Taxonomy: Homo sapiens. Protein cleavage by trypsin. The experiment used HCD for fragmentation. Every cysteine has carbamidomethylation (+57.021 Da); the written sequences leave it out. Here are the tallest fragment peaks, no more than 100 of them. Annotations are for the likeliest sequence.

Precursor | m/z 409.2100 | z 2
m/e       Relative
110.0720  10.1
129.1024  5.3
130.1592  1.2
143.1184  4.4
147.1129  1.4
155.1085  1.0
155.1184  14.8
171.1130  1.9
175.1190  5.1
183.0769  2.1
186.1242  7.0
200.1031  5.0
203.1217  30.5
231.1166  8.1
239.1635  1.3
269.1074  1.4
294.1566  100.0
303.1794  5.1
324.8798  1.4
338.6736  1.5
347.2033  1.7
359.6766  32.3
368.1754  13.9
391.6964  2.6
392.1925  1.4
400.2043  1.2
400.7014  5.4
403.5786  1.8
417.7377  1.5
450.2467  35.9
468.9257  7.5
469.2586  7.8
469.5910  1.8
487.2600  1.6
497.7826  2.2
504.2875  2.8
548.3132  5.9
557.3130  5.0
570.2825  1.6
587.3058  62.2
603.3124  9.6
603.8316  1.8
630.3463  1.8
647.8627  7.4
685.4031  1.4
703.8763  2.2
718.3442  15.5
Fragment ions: 175.1190 = y1+ +R | 303.1794 = y2+ +Q | 450.2467 = y3+ +F | 587.3058 = y4+ +H | 294.1566 = y4++ | 718.3442 = y5+ +M | 359.6766 = y5++ | 231.1166 = b2+ +VM | 368.1754 = b3+ +H | 570.2825 = y4-NH3+ | 203.1217 = a2+ | 400.2043 = parent-H2O++ | 400.7014 = parent-NH3++ | 269.1074 = int MH | 110.0720 = H immonium
Match: VMHFQR 98%
Modified residues: none
Theoretical neutral mass: 816.4065 Da
Mass error: -1.3 ppm
Matched intensity: 74%
Bonds covered: 5 of 5
Taxon: Homo sapiens
Order not shown by the fragments: none